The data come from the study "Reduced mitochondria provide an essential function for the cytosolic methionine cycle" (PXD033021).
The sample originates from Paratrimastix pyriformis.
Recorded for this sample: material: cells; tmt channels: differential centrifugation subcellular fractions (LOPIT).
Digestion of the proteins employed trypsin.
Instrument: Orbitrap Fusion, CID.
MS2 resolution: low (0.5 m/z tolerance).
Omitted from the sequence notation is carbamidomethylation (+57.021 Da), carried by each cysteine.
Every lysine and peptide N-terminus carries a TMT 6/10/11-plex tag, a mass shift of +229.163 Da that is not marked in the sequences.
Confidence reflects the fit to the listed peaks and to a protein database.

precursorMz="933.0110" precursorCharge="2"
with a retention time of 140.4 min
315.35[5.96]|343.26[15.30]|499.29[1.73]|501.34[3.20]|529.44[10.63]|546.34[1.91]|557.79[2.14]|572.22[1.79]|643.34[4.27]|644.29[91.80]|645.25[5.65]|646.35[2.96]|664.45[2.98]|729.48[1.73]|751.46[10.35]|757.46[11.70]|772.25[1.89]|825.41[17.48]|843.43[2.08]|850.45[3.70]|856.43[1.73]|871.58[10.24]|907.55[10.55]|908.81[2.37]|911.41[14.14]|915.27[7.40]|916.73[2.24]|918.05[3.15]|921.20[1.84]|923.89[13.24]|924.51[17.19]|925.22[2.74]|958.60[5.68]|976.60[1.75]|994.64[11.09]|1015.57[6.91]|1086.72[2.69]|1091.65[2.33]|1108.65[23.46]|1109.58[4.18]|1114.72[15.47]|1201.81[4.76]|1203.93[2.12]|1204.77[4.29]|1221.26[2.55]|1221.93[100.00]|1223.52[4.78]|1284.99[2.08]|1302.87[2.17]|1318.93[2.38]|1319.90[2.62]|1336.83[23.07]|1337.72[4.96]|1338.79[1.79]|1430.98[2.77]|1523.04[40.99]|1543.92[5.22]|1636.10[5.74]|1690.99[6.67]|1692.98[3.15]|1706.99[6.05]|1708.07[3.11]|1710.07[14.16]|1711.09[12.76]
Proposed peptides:
1. LWDINSGVSTQLFR: 0.99
Mods: only the fixed ones
Error: +1.5 ppm
Explained intensity: 75%
Cleavages seen: 13 of 13
Protein's organism: Paratrimastix pyriformis
Measured neutral mass: 1864.007 Da
Ion assignments:
315.35	a_1
343.26	b_1
501.34	a_2
529.44	b_2
546.34	y_4-NH3
644.29	b_3
645.25	b_3 13C
664.45	y_5
751.46	y_6
757.46	b_4
850.45	y_7
871.58	b_5
907.55	y_8
923.89	precursor-H2O(2+)
958.60	b_6
976.60	y_9-H2O
994.64	y_9
1015.57	b_7
1086.72	a_8
1091.65	y_10-NH3
1108.65	y_10
1109.58	y_10 13C
1114.72	b_8
1201.81	b_9
1204.77	y_11-NH3
1221.93	y_11
1302.87	b_10
1336.83	y_12
1337.72	y_12 13C
1430.98	b_11
1523.04	y_13
1543.92	b_12
1690.99	b_13